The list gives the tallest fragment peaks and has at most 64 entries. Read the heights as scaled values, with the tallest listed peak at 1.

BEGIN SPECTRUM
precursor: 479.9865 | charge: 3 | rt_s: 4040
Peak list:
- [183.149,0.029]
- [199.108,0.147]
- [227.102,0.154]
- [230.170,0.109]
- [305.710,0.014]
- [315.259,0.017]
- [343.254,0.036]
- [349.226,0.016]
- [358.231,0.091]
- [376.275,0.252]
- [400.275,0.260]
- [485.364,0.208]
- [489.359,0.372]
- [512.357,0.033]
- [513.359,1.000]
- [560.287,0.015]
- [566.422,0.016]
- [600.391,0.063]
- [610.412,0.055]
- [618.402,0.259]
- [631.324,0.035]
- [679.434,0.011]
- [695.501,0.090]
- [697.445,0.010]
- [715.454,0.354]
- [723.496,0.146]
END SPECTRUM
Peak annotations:
y1 +K(tmt)	376.275
y2 +I	489.359
y3 +E	618.402
y4 +P	715.454
y4 2+	358.231
b1 +(tmt)-L	343.254
b2 +G	400.275
b3 +I	513.359
b4 +P	610.412
b5 +L	723.496
y3-H2O	600.391
y4-H2O	697.445
y4-H2O 2+	349.226
a1	315.259
a3	485.364
a5	695.501
internal-PE-CO	199.108
internal-PE	227.102
tag ion	230.170
Interpretation: (tmt)-LGIPLPEIK(tmt), 0.99
PTMs: a TMT 6/10/11-plex tag on the N-terminus and a TMT 6/10/11-plex tag on K9; Elemental formula: C63[13C]8H122N12[15N]2O16; Theoretical neutral mass: 1436.9372 Da; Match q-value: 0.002; Protein: Carbamoyl-phosphate synthase [ammonia], mitochondrial (Cps1, Q8C196); Neutral mass: 1436.938 Da; Stretches of unproven order: none

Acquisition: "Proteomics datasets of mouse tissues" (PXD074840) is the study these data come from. The sample was obtained from Mus musculus. Experimental condition: strain: C57BL/6N; sex: male and female mixed in TMT set. The peptides come from proteins digested with trypsin. Acquired on Orbitrap Exploris 240 with HCD.